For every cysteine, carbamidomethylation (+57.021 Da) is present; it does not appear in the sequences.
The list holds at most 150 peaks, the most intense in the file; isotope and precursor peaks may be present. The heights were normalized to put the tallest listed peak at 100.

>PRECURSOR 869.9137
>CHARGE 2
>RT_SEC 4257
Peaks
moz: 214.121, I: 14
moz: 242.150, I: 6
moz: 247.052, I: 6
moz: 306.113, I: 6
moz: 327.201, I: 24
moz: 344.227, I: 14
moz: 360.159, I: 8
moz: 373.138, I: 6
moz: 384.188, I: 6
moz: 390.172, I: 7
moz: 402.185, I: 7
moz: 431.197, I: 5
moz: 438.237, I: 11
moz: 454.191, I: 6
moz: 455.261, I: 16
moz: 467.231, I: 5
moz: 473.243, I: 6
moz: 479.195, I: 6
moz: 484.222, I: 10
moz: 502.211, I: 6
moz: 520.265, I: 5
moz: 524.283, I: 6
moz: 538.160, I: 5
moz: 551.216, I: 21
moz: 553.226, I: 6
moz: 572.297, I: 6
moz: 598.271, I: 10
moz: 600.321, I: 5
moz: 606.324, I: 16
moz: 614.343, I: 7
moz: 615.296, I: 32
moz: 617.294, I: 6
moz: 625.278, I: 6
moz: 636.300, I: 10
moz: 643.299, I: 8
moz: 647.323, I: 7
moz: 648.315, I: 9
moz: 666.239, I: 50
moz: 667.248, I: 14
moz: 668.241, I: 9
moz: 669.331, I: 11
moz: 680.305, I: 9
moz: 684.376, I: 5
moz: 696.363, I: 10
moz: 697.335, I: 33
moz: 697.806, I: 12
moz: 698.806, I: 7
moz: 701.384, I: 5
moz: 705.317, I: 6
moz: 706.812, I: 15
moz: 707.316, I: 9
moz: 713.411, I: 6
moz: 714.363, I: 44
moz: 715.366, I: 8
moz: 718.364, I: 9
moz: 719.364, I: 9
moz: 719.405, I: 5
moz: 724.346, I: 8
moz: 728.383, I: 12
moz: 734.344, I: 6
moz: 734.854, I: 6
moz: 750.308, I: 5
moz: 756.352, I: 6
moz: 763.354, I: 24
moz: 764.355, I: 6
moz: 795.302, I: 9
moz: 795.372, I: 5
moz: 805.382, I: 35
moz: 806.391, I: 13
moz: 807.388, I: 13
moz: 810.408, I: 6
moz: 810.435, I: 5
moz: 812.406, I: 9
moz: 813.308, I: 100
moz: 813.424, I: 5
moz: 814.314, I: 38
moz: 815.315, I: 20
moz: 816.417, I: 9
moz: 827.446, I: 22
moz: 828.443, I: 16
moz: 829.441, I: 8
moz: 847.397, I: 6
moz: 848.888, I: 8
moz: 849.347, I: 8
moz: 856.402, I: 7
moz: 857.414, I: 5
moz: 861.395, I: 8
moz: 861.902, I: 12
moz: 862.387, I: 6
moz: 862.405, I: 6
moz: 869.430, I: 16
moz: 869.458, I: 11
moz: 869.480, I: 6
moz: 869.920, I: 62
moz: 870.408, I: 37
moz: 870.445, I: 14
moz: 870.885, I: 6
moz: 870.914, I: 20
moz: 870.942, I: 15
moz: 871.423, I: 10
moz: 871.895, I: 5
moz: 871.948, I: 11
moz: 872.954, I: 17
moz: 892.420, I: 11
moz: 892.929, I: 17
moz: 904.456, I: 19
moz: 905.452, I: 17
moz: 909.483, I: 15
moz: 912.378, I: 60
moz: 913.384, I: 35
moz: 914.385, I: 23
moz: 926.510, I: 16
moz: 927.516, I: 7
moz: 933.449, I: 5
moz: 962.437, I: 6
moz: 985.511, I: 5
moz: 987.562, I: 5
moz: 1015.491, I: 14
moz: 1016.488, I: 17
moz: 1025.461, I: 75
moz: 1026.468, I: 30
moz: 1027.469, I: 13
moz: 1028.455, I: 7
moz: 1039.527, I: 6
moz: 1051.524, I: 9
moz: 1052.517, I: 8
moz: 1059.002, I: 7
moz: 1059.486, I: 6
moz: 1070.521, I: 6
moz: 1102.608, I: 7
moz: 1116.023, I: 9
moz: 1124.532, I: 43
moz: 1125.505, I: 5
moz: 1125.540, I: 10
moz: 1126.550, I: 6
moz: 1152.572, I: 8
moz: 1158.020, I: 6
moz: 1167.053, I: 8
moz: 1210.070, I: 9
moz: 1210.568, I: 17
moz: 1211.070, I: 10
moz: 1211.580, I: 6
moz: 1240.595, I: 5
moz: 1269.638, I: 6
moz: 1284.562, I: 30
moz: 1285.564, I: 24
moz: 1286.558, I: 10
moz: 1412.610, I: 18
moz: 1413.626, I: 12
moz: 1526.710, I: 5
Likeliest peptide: VNLQCVLVFDCDEK
Probability: 99%
Modifications: only the fixed ones | Formula: C74H119N19O25S2 | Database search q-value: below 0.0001 | Neutral mass: 1737.813 Da
Ions assigned:
813.308 y6
1025.461 y8
912.378 y7
666.239 y5
714.363 b6
1124.532 y9
814.314 y6 iso1
913.384 y7 iso1
697.335 b6-NH3
615.296 b5
1284.562 y10
1026.468 y8 iso1
1285.564 y10 iso1
327.201 b3
763.354 y12++
914.385 y7 iso2
827.446 b7
551.216 y4
815.315 y6 iso2
1412.610 y11
926.510 b8
455.261 b4
828.443 b7 iso1
706.812 y11++
909.483 b8-NH3
214.121 b2
667.248 y5 iso1
1027.469 y8 iso2
861.902 p-NH3++ iso1
697.806 y11-H2O++
438.237 b4-NH3
1286.558 y10 iso2
598.271 b5-NH3
1125.540 y9 iso1
795.302 y6-H2O
707.316 y11++ iso1
861.395 p-NH3++
829.441 b7 iso2
715.366 b6 iso1
927.516 b8 iso1
1126.550 y9 iso2
810.408 b7-NH3
242.150 internal LQ
862.405 p-NH3++ iso2
538.160 internal FDCD

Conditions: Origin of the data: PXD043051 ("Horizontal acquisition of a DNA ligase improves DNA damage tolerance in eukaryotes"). Source organism: Adineta vaga. Recorded for this sample: material: whole animal soluble protein extract. Enzyme: trypsin. The mass spectrometer was timsTOF Pro.